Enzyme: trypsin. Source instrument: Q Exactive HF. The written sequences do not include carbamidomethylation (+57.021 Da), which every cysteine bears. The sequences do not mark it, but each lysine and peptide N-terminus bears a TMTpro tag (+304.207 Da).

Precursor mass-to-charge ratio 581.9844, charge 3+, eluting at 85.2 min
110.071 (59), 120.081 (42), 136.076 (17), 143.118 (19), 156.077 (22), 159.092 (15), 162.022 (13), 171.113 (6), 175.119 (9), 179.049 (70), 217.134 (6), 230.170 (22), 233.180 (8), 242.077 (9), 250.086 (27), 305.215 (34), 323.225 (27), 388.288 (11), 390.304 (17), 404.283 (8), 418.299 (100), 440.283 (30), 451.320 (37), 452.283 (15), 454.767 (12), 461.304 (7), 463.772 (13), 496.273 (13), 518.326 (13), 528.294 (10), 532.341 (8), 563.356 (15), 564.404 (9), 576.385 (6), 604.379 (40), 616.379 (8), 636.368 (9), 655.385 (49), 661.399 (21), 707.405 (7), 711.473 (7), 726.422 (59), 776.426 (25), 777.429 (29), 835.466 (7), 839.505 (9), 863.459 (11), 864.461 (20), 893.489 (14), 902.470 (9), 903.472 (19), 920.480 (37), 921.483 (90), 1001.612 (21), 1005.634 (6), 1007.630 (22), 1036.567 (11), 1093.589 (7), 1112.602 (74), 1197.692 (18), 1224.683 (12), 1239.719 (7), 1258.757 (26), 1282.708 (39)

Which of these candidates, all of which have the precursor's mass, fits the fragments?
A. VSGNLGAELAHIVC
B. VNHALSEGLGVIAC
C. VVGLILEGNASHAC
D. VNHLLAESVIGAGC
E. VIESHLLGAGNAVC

B: VNHALSEGLGVIAC. Match counts for b and y ions: 2 for A, 11 for B, 3 for C, 4 for D and 2 for E.

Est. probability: 99%
Identified fragments: 179.049 y1+; 250.086 y2+; 404.283 b1+; 518.326 b2+; 655.385 b3+; 726.422 b4+; 839.505 b5+; 463.772 b6++; 528.294 b7++; 1112.602 b8+; 1282.708 b10+; 454.767 b6-H2O++; 110.071 imm H; 305.215 whole tag